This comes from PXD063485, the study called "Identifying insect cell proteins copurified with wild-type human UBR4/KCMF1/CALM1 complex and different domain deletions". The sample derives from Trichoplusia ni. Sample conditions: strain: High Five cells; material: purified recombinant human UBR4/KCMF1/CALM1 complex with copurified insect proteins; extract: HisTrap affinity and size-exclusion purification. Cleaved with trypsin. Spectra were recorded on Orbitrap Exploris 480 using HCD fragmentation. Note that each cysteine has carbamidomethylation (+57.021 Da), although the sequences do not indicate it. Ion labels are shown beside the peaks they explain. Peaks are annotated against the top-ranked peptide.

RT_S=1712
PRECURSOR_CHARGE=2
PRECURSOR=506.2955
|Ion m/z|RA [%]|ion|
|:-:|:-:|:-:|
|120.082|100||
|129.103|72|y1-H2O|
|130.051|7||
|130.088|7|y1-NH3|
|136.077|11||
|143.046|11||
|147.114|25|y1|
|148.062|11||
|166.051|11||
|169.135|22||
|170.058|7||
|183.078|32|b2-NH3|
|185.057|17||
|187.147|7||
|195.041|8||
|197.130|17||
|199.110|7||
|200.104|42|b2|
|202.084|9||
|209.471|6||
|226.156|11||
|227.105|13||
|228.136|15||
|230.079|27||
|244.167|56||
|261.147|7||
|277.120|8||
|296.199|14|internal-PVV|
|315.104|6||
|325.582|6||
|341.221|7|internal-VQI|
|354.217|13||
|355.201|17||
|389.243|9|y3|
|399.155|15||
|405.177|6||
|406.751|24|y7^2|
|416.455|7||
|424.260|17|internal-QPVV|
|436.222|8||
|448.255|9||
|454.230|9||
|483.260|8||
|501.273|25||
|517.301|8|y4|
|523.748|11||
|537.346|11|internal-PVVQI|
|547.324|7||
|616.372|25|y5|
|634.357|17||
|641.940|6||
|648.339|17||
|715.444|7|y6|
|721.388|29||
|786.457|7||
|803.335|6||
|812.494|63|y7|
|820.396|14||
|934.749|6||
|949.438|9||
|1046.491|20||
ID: AQPVVQIEK
Probability: 99%
Chemical formula: C45H78N12O14
Calculated monoisotopic mass: 1010.5760 Da
Explained intensity: 35%
Backbone bonds with an ion: 6 of 8
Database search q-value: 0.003